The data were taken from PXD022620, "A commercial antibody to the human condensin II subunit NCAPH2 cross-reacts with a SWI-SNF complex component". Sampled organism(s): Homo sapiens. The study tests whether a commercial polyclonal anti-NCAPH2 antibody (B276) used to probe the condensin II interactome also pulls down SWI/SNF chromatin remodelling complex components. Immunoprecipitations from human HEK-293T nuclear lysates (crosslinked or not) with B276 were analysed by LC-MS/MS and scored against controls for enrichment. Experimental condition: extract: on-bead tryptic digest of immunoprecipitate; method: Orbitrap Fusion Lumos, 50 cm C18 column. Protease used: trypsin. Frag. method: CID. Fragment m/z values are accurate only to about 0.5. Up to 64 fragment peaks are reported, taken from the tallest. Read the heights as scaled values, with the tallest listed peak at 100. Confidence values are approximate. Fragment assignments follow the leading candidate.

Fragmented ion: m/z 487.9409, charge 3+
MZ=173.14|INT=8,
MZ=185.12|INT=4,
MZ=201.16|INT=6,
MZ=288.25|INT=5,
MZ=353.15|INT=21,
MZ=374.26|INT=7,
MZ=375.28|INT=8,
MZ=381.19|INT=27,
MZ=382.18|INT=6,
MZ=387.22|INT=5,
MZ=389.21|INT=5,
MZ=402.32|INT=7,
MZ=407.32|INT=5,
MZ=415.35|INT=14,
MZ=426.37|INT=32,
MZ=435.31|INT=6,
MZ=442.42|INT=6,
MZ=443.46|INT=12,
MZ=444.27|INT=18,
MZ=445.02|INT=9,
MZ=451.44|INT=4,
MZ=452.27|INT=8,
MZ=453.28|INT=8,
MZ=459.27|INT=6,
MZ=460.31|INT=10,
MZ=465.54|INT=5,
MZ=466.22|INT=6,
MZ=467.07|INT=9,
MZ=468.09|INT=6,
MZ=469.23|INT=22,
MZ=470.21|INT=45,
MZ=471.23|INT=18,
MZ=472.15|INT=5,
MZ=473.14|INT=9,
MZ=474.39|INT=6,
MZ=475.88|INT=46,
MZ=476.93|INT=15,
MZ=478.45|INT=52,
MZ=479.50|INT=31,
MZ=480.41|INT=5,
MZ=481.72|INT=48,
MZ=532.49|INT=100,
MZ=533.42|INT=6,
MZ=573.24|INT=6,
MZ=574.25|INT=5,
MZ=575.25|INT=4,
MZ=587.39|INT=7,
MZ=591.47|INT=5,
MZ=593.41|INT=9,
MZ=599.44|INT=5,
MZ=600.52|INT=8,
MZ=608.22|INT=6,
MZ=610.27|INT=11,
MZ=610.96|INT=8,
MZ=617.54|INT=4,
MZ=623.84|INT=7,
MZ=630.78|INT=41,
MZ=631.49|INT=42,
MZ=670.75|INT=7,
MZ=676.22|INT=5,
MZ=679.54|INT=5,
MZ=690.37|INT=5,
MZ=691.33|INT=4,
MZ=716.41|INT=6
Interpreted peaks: 374.26 -> y3 +AKR; 353.15 -> y6++ +ENS; 426.37 -> y7++ +F; 475.88 -> y8++ +V; 532.49 -> y9++ +L; 610.27 -> y11++ +GV; 381.19 -> b4-H2O; 593.41 -> b6-H2O; 444.27 -> b8++ or y4-NH3; 382.18 -> b4-H2O iso1
Best match: ELGVLVFENSAKR - 99%
Molecular formula: C65H108N18O20; Matched intensity: 31%; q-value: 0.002; Protein: General transcription factor IIH subunit 4 (GTF2H4, Q92759); Protein's organism: Homo sapiens; Neutral mass: 1460.801 Da; Stretches of unproven order: E1-L2, G3-V4, E8-S10, A11-R13